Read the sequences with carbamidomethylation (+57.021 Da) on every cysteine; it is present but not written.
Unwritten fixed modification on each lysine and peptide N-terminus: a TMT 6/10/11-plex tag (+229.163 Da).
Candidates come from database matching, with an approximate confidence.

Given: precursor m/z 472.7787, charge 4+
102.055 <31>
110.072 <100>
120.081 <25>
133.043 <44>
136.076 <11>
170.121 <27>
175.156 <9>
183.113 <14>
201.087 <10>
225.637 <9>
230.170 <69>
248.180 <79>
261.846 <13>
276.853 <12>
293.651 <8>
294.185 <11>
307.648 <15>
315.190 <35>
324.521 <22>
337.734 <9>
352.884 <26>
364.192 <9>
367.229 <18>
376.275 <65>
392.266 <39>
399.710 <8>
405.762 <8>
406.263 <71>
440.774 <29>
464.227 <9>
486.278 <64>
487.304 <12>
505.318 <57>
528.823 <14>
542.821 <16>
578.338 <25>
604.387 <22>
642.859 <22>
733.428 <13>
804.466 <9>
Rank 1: KSHCIAEVEK - 0.99
Molecular formula: C74[13C]12H145N18[15N]3O23S
Precursor error: +0.0 ppm
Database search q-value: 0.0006
Protein match: Albumin (ALB, P02769)
Location: 309-318
Organism: Bos taurus
Residues the ladder does not order: K1-S2
Identified fragments: 102.055 (immonium E), 110.072 (immonium H), 133.043 (immonium C(cam)), 201.087 (int AE), 230.170 (cleaved tag), 294.185 (y3-NH3^2), 324.521 (b4^3), 337.734 (b2^2), 376.275 (y1), 406.263 (b3^2), 486.278 (b4^2), 487.304 (y2-H2O), 505.318 (y2), 542.821 (b5^2), 578.338 (b6^2), 604.387 (y3), 642.859 (b7^2), 733.428 (y4), 804.466 (y5)

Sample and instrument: Sample organism: Bos taurus. Sample details: material: serum. Digest: trypsin. MS/MS acquired on Q Exactive.